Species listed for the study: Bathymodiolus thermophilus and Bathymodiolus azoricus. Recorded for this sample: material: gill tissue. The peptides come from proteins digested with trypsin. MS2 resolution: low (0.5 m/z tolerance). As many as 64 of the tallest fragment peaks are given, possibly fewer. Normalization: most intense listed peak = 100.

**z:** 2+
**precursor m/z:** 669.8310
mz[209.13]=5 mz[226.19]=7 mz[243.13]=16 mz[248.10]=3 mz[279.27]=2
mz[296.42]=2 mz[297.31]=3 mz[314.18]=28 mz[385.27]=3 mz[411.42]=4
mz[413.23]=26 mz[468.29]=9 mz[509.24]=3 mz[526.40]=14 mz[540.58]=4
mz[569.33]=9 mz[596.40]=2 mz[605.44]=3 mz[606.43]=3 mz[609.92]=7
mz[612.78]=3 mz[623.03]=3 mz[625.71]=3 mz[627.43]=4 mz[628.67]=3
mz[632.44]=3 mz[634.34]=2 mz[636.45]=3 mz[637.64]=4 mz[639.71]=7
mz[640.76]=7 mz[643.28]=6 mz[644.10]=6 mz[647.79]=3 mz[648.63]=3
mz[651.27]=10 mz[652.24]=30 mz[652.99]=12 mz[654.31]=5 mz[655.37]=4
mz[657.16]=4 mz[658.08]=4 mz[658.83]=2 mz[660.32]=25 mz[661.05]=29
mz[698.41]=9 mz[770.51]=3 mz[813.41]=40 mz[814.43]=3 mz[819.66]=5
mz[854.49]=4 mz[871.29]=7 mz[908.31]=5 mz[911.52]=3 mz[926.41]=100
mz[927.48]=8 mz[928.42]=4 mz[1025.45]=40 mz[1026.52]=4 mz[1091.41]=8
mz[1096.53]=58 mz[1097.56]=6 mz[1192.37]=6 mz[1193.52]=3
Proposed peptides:
- NQAVIDETGYTK - confident, 99%
Mods: none
Elemental formula: C57H91N15O22
Calculated mass: 1337.6463 Da
Share of listed intensity explained: 68%
Bond coverage: 10 of 11
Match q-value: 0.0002
Order not fixed by the main ion series: T11-K12
Explained peaks:
| m/z | ion |
|---|---|
| 226.19 | b2-NH3 |
| 243.13 | b2 |
| 248.10 | y2 |
| 314.18 | b3 |
| 385.27 | a4 |
| 413.23 | b4 |
| 468.29 | y4 |
| 509.24 | b5-NH3 |
| 526.40 | b5 |
| 569.33 | y5 |
| 612.78 | y11²⁺ |
| 661.05 | prec-H2O²⁺ |
| 698.41 | y6 |
| 770.51 | b7 |
| 813.41 | y7 |
| 814.43 | y7 M+1 |
| 854.49 | b8-NH3 |
| 871.29 | b8 |
| 911.52 | b9-NH3 |
| 926.41 | y8 |
| 927.48 | y8 M+1 |
| 928.42 | b9 |
| 1025.45 | y9 |
| 1026.52 | y9 M+1 |
| 1091.41 | b10 |
| 1096.53 | y10 |
| 1097.56 | y10 M+1 |